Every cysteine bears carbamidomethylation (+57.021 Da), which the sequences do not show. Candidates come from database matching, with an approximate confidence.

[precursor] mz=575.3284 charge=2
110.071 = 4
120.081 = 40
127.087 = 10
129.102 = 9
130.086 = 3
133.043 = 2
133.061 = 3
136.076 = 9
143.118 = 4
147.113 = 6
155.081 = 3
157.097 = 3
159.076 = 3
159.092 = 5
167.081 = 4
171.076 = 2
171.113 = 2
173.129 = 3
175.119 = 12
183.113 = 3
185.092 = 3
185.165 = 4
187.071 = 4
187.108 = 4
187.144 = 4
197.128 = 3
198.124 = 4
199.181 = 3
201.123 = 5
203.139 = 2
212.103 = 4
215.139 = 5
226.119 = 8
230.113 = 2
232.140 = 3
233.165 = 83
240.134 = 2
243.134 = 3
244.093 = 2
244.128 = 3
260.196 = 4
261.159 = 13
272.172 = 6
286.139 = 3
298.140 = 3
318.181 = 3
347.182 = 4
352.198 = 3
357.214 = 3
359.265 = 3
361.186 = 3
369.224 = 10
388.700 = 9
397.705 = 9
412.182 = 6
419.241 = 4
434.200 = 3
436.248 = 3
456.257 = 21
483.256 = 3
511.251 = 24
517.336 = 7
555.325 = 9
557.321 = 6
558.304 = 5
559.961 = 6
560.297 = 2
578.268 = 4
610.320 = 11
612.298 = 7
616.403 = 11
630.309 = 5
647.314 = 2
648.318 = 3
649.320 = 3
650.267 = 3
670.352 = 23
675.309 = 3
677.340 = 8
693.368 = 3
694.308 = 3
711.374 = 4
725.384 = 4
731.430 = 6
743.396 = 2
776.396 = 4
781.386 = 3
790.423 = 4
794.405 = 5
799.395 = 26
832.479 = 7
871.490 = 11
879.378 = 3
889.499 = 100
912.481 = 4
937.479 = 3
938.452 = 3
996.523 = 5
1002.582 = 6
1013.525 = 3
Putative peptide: FIGTDVGTVLK
Confidence: 99%
Molecular formula: C53H88N12O16
Calculated monoisotopic mass: 1148.6441 Da
Share of listed intensity explained: 45%
Cleavages seen: 9 of 10
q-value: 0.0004
Observed mass: 1148.642 Da
Order not fixed by the main ion series: G7-T8
Identified fragments: 120.081 is imm F, 129.102 is y1-H2O, 130.086 is y1-NH3, 143.118 is IG-CO internal, 147.113 is y1, 157.097 is VG internal, 159.076 is GT internal, 171.113 is IG internal, 173.129 is TV-CO internal, 183.113 is TV-H2O internal, 201.123 is TV internal, 233.165 is a2, 260.196 is y2, 261.159 is b2, 318.181 is b3, 357.214 is y7-H2O 2+, 359.265 is y3, 436.248 is y9-H2O 2+, 517.336 is y5, 616.403 is y6, 731.430 is y7, 832.479 is y8, 871.490 is y9-H2O, 889.499 is y9, 1002.582 is y10

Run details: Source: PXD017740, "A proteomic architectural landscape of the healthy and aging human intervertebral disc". Sample: Homo sapiens. The enzyme used for digestion was trypsin. MS instrument: Orbitrap Fusion Lumos | fragmentation: HCD.